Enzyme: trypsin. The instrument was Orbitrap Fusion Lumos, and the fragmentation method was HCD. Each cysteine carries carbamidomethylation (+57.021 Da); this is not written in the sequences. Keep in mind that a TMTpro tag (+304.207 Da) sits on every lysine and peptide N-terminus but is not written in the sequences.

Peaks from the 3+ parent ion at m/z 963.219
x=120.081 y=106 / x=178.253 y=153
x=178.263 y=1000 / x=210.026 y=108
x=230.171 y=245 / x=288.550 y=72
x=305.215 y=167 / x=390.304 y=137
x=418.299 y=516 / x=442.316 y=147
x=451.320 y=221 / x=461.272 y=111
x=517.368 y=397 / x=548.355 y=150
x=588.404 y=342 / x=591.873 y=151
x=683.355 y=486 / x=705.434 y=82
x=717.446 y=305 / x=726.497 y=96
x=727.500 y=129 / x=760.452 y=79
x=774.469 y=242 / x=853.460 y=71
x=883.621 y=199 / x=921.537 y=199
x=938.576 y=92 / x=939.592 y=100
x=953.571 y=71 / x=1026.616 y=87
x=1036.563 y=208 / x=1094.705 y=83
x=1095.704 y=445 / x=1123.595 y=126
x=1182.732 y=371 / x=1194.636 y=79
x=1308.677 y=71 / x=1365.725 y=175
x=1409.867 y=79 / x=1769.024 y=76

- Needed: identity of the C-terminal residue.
  Lysine, K.

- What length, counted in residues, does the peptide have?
  It has 19 residues.

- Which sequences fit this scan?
  LVAEGFDSANGINISPDKK (0.99)

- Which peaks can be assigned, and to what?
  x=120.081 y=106 [immonium F] / x=178.253 y=153 [none]
x=178.263 y=1000 [none] / x=210.026 y=108 [none]
x=230.171 y=245 [none] / x=288.550 y=72 [none]
x=305.215 y=167 [cleaved tag] / x=390.304 y=137 [a1]
x=418.299 y=516 [b1] / x=442.316 y=147 [y2++]
x=451.320 y=221 [y1] / x=461.272 y=111 [none]
x=517.368 y=397 [b2] / x=548.355 y=150 [y4++]
x=588.404 y=342 [b3] / x=591.873 y=151 [y5++]
x=683.355 y=486 [none] / x=705.434 y=82 [y7++]
x=717.446 y=305 [b4] / x=726.497 y=96 [none]
x=727.500 y=129 [none] / x=760.452 y=79 [none]
x=774.469 y=242 [b5] / x=853.460 y=71 [none]
x=883.621 y=199 [y2] / x=921.537 y=199 [b6]
x=938.576 y=92 [none] / x=939.592 y=100 [none]
x=953.571 y=71 [none] / x=1026.616 y=87 [none]
x=1036.563 y=208 [b7] / x=1094.705 y=83 [none]
x=1095.704 y=445 [y4] / x=1123.595 y=126 [b8]
x=1182.732 y=371 [y5] / x=1194.636 y=79 [b9]
x=1308.677 y=71 [b10] / x=1365.725 y=175 [none]
x=1409.867 y=79 [y7] / x=1769.024 y=76 [none]

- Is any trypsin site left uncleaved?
  Missed cleavage count: 1; located after K18.